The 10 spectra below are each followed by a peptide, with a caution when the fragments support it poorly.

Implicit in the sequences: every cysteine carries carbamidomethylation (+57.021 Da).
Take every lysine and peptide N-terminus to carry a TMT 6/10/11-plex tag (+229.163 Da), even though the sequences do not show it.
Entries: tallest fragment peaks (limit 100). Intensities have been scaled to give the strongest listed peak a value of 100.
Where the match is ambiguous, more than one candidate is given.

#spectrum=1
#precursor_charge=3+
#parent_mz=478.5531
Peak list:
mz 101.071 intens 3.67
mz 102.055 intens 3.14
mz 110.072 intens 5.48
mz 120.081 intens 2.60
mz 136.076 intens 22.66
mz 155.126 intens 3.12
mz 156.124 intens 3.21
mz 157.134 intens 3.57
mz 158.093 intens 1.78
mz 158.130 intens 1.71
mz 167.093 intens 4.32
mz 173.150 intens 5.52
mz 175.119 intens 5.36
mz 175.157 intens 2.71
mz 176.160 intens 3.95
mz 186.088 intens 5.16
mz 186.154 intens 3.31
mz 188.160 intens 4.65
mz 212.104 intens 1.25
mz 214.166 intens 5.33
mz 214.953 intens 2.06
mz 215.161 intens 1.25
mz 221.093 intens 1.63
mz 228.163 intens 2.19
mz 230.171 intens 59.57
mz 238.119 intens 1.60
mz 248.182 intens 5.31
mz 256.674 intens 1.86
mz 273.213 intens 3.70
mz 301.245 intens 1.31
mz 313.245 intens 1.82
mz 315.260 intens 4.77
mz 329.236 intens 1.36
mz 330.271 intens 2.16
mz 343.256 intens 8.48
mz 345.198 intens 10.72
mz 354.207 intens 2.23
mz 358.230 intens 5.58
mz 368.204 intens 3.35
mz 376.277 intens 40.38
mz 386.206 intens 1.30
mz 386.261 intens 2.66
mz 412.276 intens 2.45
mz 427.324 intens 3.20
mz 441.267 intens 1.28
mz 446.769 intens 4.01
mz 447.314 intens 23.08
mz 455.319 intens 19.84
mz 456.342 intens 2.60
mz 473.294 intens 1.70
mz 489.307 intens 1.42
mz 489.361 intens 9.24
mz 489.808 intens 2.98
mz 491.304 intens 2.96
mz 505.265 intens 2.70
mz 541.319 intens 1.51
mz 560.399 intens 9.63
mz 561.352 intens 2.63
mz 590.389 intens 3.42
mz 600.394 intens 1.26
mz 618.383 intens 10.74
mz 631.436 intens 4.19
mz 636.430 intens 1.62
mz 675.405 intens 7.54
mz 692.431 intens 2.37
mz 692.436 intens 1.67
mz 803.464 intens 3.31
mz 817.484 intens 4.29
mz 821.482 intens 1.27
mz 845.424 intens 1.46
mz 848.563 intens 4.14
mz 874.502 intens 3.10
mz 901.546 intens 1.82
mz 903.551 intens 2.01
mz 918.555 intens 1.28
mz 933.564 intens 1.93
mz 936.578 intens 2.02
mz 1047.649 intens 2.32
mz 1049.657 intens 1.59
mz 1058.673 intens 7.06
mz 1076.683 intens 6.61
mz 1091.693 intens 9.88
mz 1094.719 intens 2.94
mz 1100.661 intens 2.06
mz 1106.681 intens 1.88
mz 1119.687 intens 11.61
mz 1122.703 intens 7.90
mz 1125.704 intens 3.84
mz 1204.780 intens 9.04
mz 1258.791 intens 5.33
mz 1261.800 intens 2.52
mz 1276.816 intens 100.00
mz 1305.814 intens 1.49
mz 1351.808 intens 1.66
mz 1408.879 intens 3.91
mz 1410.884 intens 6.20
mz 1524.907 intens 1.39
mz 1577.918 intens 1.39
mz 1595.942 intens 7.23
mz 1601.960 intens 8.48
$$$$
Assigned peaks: no assignments
Proposed sequence: none found

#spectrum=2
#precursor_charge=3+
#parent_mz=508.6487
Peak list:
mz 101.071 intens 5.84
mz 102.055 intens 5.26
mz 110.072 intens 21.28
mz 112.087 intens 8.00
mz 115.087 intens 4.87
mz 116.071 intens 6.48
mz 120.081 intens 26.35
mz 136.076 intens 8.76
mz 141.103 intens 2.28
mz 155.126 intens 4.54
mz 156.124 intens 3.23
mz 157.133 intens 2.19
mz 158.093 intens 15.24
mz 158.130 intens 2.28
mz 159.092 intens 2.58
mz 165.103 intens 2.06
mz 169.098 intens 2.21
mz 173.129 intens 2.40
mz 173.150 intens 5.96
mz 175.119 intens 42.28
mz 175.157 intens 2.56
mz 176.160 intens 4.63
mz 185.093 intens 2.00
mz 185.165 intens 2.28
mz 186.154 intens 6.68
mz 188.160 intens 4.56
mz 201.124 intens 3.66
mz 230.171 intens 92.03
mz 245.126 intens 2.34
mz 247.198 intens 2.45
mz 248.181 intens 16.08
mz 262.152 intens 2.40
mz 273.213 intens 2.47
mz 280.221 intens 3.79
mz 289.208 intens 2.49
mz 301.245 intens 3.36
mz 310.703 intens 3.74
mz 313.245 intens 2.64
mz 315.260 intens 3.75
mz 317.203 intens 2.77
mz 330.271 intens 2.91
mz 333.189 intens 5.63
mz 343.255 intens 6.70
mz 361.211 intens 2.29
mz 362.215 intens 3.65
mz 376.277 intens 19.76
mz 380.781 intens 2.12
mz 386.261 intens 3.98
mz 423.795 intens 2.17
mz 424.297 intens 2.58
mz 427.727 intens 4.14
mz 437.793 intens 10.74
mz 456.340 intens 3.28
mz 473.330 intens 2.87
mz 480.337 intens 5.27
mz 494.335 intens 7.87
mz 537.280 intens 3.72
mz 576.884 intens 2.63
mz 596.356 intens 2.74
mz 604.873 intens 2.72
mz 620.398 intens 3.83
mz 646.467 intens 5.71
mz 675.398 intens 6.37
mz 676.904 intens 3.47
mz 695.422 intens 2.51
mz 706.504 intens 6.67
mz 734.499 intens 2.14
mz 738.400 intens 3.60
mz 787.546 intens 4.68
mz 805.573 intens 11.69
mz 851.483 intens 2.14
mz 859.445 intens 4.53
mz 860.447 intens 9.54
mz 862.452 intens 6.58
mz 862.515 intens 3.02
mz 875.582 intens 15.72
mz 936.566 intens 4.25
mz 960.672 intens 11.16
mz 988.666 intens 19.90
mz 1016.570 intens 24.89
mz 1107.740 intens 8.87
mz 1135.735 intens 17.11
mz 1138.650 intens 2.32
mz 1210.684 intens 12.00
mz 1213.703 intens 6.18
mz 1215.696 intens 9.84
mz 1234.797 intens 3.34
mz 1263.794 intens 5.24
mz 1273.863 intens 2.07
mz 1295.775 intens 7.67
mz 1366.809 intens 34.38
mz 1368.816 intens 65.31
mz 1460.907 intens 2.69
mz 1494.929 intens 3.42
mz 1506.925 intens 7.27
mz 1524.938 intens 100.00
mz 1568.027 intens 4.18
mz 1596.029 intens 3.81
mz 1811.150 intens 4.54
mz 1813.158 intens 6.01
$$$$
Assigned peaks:
175.119 → y1 +R
262.152 → y2 +S
537.280 → y4 +FQ
317.203 → b1 +S
787.546 → b3 +KL
437.793 → b4²⁺ +S
494.335 → b5²⁺ +L
158.093 → y1-NH3
245.126 → y2-NH3
289.208 → a1
646.467 → a2
101.071 → Imm-Q
112.087 → Imm-R-NH3
120.081 → Imm-F
230.171 → intact tag
Proposed sequence: SKLSLFQSR
P(correct): 0.80
Other candidates: anything else (confidence 0.20)

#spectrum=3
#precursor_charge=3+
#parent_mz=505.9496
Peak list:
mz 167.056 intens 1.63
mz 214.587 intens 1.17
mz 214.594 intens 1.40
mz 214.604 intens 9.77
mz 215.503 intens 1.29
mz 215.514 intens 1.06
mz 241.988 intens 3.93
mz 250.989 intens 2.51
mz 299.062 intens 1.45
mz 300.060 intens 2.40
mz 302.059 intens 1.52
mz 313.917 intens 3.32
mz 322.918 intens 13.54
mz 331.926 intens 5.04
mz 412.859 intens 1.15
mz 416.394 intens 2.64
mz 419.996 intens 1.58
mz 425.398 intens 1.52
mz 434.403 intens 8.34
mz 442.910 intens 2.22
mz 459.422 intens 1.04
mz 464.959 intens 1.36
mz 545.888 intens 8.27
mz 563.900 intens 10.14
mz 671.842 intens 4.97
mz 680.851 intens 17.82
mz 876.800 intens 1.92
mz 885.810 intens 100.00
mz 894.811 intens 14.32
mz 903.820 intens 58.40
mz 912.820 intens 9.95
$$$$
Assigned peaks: no assignments
Proposed sequence: unidentified

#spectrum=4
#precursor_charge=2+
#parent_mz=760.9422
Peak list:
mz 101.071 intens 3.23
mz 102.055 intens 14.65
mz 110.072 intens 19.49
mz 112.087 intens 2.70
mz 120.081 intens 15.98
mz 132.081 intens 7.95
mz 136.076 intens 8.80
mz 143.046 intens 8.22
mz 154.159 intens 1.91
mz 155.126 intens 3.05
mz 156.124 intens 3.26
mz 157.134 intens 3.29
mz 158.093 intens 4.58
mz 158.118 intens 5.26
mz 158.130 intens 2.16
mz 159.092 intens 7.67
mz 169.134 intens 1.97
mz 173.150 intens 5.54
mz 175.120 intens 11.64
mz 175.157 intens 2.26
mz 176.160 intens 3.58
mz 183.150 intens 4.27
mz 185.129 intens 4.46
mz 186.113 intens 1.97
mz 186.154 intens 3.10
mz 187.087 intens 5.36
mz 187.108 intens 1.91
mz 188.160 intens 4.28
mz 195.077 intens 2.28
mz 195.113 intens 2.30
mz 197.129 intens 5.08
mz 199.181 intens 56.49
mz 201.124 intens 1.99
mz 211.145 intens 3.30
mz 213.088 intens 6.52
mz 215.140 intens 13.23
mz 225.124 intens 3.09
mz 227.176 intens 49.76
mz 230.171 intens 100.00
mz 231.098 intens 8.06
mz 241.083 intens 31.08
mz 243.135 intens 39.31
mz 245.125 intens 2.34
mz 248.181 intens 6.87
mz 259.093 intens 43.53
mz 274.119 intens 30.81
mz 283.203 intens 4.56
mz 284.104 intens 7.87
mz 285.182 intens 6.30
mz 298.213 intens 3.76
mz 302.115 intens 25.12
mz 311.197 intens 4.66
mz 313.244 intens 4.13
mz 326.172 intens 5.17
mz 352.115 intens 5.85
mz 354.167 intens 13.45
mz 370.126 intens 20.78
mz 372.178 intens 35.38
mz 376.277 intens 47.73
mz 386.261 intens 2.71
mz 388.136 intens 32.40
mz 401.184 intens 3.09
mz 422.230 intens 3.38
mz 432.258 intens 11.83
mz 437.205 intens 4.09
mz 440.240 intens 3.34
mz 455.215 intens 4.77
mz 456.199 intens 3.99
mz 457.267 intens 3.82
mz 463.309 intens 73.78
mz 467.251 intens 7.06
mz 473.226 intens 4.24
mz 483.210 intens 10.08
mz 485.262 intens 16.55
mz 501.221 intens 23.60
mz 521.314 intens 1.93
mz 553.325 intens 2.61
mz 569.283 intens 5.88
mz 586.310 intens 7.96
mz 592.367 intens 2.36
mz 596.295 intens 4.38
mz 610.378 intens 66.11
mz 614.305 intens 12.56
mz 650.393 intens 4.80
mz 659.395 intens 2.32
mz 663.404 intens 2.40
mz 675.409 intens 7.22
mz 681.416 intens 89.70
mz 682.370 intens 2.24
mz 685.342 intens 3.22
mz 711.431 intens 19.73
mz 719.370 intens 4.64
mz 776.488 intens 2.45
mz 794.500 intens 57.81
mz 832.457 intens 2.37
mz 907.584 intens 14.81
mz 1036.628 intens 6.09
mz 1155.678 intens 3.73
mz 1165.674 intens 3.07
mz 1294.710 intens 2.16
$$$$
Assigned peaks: no assignments
Proposed sequence: none found

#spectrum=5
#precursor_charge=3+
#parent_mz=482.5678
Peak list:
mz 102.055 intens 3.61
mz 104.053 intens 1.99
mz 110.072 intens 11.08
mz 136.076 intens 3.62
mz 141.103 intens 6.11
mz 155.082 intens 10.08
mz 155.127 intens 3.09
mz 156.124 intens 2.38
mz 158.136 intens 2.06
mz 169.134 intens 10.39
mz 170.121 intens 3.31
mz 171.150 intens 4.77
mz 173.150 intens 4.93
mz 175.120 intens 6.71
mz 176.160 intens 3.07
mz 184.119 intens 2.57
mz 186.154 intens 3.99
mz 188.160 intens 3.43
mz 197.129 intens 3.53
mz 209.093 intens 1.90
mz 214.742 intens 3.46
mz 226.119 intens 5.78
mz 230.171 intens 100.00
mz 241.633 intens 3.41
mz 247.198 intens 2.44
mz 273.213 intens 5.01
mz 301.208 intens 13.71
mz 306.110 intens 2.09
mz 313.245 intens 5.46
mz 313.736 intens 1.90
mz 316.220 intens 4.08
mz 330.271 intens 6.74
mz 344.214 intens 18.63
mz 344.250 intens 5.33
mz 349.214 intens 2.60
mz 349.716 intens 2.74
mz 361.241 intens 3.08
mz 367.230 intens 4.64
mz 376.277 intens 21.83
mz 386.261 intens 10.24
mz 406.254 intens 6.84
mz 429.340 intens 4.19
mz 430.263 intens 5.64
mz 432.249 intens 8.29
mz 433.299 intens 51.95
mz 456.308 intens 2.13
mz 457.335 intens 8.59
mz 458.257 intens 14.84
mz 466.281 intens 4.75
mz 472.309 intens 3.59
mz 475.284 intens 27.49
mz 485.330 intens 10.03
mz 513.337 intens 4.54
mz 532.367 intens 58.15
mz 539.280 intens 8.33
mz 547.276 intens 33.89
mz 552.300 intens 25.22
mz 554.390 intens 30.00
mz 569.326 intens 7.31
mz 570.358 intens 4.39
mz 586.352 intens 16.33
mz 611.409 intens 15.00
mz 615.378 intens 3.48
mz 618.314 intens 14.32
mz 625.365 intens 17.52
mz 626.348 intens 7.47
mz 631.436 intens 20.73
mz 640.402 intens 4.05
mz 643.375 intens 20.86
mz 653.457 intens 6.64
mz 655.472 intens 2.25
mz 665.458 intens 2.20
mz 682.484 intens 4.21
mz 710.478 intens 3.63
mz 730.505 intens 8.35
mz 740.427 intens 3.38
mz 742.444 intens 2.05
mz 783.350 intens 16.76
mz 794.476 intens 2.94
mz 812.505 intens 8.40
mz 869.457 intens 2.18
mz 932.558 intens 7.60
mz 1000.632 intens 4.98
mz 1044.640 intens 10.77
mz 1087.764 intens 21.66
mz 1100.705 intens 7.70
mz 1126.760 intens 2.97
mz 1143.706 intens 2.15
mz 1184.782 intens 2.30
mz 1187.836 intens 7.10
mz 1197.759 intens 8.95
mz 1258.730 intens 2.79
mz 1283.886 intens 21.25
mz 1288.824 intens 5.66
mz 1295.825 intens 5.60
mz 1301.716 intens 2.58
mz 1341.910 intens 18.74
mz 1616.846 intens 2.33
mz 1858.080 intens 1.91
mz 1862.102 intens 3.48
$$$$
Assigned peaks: no assignments
Proposed sequence: unknown

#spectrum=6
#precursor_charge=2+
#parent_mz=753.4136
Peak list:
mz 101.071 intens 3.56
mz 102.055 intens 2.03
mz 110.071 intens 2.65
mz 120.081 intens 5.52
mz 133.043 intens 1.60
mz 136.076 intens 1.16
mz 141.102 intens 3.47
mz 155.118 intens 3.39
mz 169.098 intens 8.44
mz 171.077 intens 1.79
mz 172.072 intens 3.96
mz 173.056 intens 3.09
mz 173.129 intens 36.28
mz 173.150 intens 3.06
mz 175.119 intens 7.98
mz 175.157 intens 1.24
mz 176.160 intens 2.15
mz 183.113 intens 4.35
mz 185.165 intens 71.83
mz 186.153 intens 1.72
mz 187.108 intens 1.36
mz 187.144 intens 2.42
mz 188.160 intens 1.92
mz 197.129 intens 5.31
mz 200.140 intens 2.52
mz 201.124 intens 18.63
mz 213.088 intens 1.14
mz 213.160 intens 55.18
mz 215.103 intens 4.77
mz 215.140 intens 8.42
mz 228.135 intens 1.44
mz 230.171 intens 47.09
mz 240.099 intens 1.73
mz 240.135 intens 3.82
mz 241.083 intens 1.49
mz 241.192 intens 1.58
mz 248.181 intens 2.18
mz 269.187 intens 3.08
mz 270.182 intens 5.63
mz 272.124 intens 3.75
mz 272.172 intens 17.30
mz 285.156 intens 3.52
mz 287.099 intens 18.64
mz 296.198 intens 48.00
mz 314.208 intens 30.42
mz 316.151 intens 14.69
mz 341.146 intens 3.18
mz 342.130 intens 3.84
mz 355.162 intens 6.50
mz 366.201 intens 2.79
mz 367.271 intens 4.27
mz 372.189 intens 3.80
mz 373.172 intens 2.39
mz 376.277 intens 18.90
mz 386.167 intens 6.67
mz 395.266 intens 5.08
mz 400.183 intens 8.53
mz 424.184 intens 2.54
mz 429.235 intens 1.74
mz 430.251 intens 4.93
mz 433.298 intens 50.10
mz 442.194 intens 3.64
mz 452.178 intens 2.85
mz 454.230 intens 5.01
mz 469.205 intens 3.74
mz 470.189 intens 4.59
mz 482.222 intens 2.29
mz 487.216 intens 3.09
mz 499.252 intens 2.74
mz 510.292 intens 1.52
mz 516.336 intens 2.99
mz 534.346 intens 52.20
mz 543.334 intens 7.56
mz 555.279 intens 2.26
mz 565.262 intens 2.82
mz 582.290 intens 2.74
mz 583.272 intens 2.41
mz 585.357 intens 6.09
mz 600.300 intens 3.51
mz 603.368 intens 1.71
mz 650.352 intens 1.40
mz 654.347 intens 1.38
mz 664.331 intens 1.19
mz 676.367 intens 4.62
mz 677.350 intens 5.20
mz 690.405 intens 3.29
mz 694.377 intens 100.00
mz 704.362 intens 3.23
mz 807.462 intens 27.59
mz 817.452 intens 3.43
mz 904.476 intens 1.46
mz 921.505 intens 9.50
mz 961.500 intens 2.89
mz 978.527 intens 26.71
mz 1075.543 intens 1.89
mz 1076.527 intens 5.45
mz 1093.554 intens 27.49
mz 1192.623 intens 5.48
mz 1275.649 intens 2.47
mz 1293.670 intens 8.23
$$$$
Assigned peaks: no assignments
Proposed sequence: unknown

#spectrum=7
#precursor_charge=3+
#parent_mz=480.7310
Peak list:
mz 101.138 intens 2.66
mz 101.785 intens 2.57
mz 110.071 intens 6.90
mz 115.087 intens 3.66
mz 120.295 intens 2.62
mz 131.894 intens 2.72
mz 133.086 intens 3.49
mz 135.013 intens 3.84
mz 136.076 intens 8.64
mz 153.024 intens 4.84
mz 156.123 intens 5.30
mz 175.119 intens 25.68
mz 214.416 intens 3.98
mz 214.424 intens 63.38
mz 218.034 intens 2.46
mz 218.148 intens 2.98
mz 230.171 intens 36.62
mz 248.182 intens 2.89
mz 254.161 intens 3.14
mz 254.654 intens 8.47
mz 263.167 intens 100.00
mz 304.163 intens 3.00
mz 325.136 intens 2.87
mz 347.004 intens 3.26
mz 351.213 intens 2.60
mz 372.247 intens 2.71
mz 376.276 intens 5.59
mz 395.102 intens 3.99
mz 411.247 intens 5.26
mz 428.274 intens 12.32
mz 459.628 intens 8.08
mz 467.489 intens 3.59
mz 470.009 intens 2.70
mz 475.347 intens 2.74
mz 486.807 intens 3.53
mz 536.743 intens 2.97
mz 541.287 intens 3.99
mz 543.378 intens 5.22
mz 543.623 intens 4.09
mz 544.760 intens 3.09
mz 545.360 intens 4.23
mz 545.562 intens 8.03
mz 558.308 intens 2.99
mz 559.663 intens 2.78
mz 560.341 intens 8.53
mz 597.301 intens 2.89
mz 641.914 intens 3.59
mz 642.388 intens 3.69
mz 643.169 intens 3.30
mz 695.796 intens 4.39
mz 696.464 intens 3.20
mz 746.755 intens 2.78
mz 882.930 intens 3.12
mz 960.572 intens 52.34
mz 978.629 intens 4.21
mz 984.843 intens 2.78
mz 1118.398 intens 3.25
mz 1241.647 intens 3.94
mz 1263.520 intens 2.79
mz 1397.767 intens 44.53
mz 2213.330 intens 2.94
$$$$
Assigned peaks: no assignments
Proposed sequence: no reliable match

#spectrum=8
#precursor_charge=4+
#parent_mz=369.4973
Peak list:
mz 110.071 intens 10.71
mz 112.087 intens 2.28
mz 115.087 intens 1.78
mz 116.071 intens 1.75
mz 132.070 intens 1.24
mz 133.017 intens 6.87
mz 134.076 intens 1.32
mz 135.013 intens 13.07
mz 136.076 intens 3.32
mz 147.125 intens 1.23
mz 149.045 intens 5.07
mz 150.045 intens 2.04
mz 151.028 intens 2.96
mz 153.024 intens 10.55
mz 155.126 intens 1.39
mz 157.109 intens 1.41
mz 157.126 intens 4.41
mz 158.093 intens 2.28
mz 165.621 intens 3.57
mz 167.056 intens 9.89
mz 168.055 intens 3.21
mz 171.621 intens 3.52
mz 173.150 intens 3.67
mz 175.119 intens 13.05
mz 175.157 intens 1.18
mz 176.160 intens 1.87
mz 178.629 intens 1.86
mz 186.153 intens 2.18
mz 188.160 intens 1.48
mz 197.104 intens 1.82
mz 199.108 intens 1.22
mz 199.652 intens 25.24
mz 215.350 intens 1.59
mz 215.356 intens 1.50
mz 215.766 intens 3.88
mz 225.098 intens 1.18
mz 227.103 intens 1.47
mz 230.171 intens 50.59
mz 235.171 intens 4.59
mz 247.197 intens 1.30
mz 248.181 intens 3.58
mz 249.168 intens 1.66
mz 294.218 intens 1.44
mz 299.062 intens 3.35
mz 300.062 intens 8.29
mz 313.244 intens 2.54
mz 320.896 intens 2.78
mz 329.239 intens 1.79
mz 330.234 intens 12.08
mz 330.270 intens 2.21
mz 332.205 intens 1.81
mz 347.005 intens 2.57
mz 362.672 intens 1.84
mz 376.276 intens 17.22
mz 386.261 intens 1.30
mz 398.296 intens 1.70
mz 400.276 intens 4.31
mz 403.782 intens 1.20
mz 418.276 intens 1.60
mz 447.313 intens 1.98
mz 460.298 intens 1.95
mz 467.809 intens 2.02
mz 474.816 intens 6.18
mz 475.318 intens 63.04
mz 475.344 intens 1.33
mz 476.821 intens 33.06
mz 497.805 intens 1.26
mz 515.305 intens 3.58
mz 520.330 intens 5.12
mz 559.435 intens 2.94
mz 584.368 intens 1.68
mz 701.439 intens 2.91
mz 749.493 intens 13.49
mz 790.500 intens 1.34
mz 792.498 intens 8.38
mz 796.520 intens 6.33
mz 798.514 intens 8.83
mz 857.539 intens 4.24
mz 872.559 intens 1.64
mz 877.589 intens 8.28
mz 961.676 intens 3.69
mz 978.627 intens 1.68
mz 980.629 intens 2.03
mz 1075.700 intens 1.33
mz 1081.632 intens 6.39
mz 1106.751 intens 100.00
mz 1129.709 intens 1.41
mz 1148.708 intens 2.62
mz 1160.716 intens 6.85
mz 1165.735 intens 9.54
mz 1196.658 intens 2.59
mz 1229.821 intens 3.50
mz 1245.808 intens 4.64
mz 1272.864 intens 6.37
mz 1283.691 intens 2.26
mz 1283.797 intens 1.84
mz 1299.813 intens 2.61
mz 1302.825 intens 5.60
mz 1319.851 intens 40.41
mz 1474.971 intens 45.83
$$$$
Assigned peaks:
175.119 → y1 +R
320.896 → y4³⁺ +KKA
1075.700 → y5 +D
329.239 → b1 +V
400.276 → b2 +A
515.305 → b3 +D
872.559 → b4 +K
1229.821 → b5 +K
157.109 → y1-H2O
158.093 → y1-NH3
1129.709 → y6-NH3
1474.971 → precursor
112.087 → Imm-R-NH3
230.171 → intact tag
Proposed sequence: VADKKAR
P(correct): 0.90
Modifications: only the fixed ones | Calculated mass: 1473.9600 Da | Bond coverage: 6 of 6 | Order not shown by the fragments: none

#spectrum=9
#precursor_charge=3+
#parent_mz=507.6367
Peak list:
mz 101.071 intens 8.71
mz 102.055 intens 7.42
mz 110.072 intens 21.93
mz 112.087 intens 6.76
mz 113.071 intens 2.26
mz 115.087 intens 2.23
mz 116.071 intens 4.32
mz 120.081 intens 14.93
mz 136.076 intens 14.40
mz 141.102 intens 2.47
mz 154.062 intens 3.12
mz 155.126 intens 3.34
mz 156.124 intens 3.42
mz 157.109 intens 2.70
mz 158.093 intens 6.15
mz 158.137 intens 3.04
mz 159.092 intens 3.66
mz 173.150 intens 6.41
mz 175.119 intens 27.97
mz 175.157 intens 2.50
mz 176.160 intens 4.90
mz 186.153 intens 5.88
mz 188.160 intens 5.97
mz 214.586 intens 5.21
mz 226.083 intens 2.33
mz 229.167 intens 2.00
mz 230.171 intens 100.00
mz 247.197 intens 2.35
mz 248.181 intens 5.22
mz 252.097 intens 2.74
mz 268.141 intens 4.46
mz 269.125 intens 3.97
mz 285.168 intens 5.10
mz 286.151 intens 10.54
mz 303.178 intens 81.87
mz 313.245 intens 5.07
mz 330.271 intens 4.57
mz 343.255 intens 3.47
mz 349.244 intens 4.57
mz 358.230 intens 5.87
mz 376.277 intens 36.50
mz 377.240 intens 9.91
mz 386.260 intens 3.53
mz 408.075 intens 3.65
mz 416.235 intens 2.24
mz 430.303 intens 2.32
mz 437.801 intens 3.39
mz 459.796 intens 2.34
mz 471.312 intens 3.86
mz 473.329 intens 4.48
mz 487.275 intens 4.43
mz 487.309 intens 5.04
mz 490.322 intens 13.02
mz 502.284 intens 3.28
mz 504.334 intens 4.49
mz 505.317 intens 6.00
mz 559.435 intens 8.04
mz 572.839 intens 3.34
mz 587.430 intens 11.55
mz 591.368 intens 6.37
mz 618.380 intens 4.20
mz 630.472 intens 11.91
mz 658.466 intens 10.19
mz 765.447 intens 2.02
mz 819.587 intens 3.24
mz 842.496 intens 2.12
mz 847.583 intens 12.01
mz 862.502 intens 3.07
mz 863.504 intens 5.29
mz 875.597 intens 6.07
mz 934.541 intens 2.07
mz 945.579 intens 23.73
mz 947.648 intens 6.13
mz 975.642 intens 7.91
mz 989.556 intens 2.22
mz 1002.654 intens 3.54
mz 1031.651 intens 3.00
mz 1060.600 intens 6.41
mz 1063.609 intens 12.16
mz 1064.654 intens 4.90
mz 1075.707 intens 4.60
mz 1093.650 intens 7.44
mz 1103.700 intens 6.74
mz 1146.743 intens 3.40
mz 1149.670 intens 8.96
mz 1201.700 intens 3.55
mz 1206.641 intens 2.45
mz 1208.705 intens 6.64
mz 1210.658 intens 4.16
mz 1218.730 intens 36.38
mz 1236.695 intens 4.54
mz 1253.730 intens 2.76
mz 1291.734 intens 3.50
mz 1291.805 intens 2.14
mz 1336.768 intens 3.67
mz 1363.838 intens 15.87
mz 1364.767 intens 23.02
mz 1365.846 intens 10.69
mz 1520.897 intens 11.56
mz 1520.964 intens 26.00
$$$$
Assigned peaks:
175.119 → y1 +R
303.178 → y2 +Q
572.839 → y7²⁺
377.240 → b1 +F
490.322 → b2 +L
847.583 → b3 +K
975.642 → b4 +Q
1103.700 → b5 +Q
1218.730 → b6 +D
157.109 → y1-H2O
158.093 → y1-NH3
285.168 → y2-H2O
286.151 → y2-NH3
1201.700 → b6-NH3
349.244 → a1
819.587 → a3
947.648 → a4
1075.707 → a5
1520.897 → precursor
101.071 → Imm-Q
112.087 → Imm-R-NH3
120.081 → Imm-F
230.171 → intact tag
Proposed sequence: FLKQQDQR
P(correct): 0.95
Modifications: only the fixed ones | Calculated mass: 1519.8877 Da | Bond coverage: 7 of 7 | Order not shown by the fragments: none

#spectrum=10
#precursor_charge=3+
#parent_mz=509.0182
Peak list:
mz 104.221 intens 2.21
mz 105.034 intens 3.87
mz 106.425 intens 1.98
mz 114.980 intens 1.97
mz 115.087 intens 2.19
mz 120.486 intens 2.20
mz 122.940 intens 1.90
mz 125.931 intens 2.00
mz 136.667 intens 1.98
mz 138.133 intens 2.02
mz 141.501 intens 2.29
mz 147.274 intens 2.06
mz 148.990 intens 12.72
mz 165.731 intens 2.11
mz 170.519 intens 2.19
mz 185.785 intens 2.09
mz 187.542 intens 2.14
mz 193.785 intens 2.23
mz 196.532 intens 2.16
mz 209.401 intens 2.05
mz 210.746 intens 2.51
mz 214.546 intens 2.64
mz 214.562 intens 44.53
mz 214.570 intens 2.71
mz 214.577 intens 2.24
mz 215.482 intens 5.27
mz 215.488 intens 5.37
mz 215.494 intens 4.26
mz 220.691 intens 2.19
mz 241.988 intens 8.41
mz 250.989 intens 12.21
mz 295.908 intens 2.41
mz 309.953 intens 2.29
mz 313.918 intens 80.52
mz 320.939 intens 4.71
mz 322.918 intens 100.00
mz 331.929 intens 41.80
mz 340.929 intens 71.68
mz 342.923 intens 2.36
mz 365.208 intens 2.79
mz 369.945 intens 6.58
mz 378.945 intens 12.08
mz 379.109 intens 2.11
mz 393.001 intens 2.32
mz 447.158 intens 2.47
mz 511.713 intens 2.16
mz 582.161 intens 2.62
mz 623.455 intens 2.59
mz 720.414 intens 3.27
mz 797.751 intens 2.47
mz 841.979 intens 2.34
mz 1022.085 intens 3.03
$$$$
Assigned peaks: no assignments
Proposed sequence: no peptide assigned

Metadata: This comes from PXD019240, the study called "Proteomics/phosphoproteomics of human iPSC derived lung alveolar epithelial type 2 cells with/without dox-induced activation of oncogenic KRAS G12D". In terms of species, the sample is from Homo sapiens. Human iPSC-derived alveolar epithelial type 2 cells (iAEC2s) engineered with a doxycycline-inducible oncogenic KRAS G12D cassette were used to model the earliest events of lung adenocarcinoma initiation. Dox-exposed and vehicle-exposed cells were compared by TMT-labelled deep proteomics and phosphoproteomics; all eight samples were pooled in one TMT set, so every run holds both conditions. Enzyme used for proteolysis: trypsin. Instrument for these spectra: Q Exactive HF-X. Charge deconvolution was applied to those fragments whose charge was readable.